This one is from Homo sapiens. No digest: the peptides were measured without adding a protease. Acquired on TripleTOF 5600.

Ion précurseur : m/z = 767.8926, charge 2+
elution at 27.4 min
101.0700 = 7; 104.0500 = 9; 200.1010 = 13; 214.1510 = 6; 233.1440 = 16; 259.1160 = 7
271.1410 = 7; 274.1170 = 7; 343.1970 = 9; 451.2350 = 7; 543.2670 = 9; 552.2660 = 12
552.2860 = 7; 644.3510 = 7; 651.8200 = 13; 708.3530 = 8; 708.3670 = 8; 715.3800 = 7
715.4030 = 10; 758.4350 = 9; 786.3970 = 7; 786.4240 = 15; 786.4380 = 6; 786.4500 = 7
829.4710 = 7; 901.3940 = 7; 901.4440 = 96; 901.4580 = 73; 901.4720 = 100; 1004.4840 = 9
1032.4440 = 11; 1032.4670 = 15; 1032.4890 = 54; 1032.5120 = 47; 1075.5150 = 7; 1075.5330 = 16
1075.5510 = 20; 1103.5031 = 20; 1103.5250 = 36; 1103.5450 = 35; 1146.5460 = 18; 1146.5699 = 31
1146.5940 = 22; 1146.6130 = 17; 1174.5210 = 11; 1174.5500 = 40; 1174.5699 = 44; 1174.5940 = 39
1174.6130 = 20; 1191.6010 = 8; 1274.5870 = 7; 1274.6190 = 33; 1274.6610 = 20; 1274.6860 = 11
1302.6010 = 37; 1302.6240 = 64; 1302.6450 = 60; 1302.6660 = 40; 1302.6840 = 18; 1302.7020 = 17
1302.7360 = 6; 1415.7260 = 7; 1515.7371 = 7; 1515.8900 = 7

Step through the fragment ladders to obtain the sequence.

The precursor at m/z 767.8926, charge 2+, has a neutral mass of 1533.771 Da.

b series, read from the N-terminus, beginning at a proton (1.007):
b ion 644.3510: +643.3437 = unidentified residues
b ion 715.3800: +71.0290 = A
b ion 786.4240: +71.0440 = A
b ion 901.4580: +115.0340 = D
b ion 1032.4890: +131.0310 = M
b ion 1103.5250: +71.0360 = A
b ion 1174.5699: +71.0449 = A
b ion 1302.6240: +128.0541 = Q
b ion 1415.7260: +113.1020 = L/I
Step from the final b ion to the whole peptide (MH+ - H2O): 101.04 = T

Combined: [643.3437]AADMAAQLT. These steps give only the mass of each gap. Mass does not tell L from I, so L stands for either.

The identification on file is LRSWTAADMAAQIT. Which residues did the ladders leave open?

Gap 643.3437 -> LRSWT (643.344)
Calculated mass 1533.761 Da; observed 1533.771 Da.

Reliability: near certain
Explained peaks: 233.14 y2; 644.35 b5; 715.38 b6; 786.42 b7; 901.46 b8; 451.24 b8++; 1032.49 b9; 1103.53 b10; 552.27 b10++; 1174.57 b11; 1302.62 b12; 651.82 b12++; 1415.73 b13; 708.35 b13++; 343.20 y3-H2O; 543.27 b10-H2O++; 758.44 a7; 1004.48 a9; 1075.53 a10; 1146.57 a11; 1274.62 a12; 271.14 int(AAQ); 274.12 int(MAA); 101.07 Q immonium; 104.05 M immonium